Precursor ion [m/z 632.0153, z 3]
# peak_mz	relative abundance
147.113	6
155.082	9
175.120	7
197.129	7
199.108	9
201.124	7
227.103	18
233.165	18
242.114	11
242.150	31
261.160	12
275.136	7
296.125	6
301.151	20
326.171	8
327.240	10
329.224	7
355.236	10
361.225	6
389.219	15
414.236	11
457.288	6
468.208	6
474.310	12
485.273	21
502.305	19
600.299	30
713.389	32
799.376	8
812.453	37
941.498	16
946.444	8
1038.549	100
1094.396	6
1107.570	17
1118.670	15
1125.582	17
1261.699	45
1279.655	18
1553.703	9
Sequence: AGLIFIGPSPEVIDALGD(-18.01)K
Assignment confidence: good, 90%
Modifications: dehydration on D18 | Precursor error: -0.4 ppm | Bond coverage: 14 of 18 | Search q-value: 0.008 | From protein: Pyruvate carboxylase (SMACR_05967, A0A8S8ZUM7) | Location: 121-139 | Organism: Sordaria macrospora | Neutral mass: 1893.024 Da | Order taken from the database: A1-L3, G7-P8, G17-D18
Identified fragments:
147.113: y1
155.082: int(GP)
199.108: y4-NH3(2+)
227.103: y2-NH3
233.165: int(IF-CO)
242.114: int(GPS)
242.150: b3
261.160: int(IF)
301.151: y3
326.171: int(PEV)
327.240: a4
355.236: b4
414.236: y4
474.310: a5
485.273: y5
502.305: b5
600.299: y6
713.389: y7
812.453: y8
941.498: y9
1038.549: y10
1107.570: y11-H2O
1125.582: y11
1279.655: y13

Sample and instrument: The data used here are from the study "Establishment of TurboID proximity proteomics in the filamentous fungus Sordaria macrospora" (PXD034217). The sample comes from Sordaria macrospora. Conditions of this sample: material: mycelium; medium: Sordaria Westergaard's medium with 50 nM biotin and 40 mg/L arginine; time: 4 days growth; treatment: biotin boost 10 µM, 30 min; extract: biotin affinity purification (Strep-Tactin). Proteins were cut into peptides with trypsin. Run on Q Exactive HF. The software merged each recognised isotope cluster into one peak at charge 1.